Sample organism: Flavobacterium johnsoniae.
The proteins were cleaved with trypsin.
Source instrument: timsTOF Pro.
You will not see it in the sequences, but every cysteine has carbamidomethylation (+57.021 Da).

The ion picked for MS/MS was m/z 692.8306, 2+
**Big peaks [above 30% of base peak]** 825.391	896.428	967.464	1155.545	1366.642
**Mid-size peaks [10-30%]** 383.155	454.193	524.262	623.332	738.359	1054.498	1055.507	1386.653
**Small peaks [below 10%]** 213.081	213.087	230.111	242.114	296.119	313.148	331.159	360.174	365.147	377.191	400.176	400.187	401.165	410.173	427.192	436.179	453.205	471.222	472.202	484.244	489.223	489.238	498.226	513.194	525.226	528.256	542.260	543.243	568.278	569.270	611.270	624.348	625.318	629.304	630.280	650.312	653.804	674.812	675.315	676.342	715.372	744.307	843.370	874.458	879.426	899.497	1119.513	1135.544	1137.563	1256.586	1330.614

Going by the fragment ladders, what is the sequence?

Precursor (2+) at m/z 692.8306: neutral mass 1383.647 Da.

y ladder, read from the C-terminal end, beginning with water plus a proton (19.018):
y 377.191: +358.173 = a gap of unknown composition
y 524.262: +147.071 = F
y 623.332: +99.070 = V
y 738.359: +115.027 = D
y 825.391: +87.032 = S
y 896.428: +71.037 = A
y 967.464: +71.036 = A
y 1054.498: +87.034 = S
y 1155.545: +101.047 = T
y 1256.586: +101.041 = T
MH+ exceeds the last y ion by 128.07, corresponding to Q

The b ladder begins at 1.007 (a proton) and is read from the N-terminus:
b2 230.111: +229.104 = a gap that could be Q + T
b3 331.159: +101.048 = T
b5 489.223: +158.064 = a gap that could be A + S, or G + T

Result: QTTSAASDVF{358.173}, incomplete where a mass is shown.

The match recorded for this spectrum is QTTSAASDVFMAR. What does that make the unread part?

MAR accounts for the 358.173 gap (calc. 358.179).
The peptide's calculated mass is 1383.645 Da.

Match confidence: 0.99
Fragment assignments:
377.191,y3
524.262,y4
623.332,y5
738.359,y6
825.391,y7
896.428,y8
967.464,y9
484.244,y9++
1054.498,y10
1155.545,y11
1256.586,y12
230.111,b2
331.159,b3
489.223,b5
360.174,y3-NH3
569.270,y11-H2O++
213.087,b2-NH3
313.148,b3-H2O
400.187,b4-H2O
401.165,b4-NH3
471.222,b5-H2O
472.202,b5-NH3
542.260,b6-H2O
543.243,b6-NH3
630.280,b7-NH3
744.307,b8-H2O
843.370,b9-H2O